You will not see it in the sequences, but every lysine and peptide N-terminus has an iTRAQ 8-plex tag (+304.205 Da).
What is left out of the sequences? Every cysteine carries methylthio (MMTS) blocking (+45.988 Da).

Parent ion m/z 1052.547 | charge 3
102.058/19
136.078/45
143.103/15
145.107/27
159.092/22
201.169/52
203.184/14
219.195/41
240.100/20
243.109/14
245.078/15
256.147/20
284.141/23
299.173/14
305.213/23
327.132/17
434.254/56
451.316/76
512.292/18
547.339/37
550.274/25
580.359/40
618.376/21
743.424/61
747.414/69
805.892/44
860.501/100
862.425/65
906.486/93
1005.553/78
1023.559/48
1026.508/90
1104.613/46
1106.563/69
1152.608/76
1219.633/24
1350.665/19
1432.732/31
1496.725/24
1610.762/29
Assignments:
imm. Y 136.08
int(QN) 243.11
tag ion 305.21
int(YY) 327.13
b1 434.25
y1 451.32
b2 547.34
y2 580.36
b3 618.38
y3 743.42
b4 747.41
b5 860.50
y4 906.49
y5 1005.55
b6 1023.56
y6 1104.61
b7 1152.61
b9-H2O 1350.67
b10 1496.73
b11 1610.76
Shortlist: {"EIAELYESEQNIEQAVVYYEK": "99%"}
Modifications: only the fixed ones
Formula: C128[13C]14H219N31[15N]2O47
Theoretical neutral mass: 3154.6172 Da
Explained intensity: 60%
Bonds covered: 15 of 20
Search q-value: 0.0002
Residues the ladder does not order: S8-Q10, I12-A15

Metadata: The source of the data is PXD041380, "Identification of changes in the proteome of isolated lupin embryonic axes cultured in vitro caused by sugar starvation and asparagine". Organisms in this study: Lupinus albus and Lupinus mutabilis. The sample: material: embryonic axes; time: 96 h in vitro culture; medium: Heller medium. Protease: trypsin. These spectra were measured on Q Exactive.